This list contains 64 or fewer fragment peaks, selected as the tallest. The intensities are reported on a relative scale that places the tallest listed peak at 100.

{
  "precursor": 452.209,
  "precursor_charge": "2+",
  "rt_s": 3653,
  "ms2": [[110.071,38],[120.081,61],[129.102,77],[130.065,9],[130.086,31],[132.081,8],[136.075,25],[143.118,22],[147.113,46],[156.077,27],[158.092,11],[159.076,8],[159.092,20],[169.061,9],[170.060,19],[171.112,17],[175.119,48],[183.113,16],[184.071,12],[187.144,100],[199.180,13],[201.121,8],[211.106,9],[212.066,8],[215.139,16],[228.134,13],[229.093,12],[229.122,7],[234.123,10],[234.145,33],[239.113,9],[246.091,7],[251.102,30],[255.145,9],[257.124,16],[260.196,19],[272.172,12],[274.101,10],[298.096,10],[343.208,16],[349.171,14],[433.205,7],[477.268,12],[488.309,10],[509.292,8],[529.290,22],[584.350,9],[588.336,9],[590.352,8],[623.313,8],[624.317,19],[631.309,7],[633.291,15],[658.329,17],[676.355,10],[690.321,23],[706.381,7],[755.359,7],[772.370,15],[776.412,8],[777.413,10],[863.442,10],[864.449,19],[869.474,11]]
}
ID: MNEWAPR, almost certain, 99%
Modifications: none | Molecular formula: C39H58N12O11S | Calculated monoisotopic mass: 902.4069 Da | Species: Mus musculus | Residues the ladder does not order: none
Fragment assignments:
mz,ion
175.12,y1
272.17,y2
343.21,y3
529.29,y4
658.33,y5
772.37,y6
246.09,b2
158.09,y1-NH3
255.15,y2-NH3
159.09,imm(W)
Probable second peptide in the scan: INNFSADIKDSK (3+), giving y1 147.11, b2 228.13, y2 234.15, y3 349.17, y4 477.27, y5 590.35, y7 776.41, y8 863.44

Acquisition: Species of origin: Mus musculus. Digestion enzyme: trypsin. Fragment spectra were generated by HCD and measured on Orbitrap Exploris 480.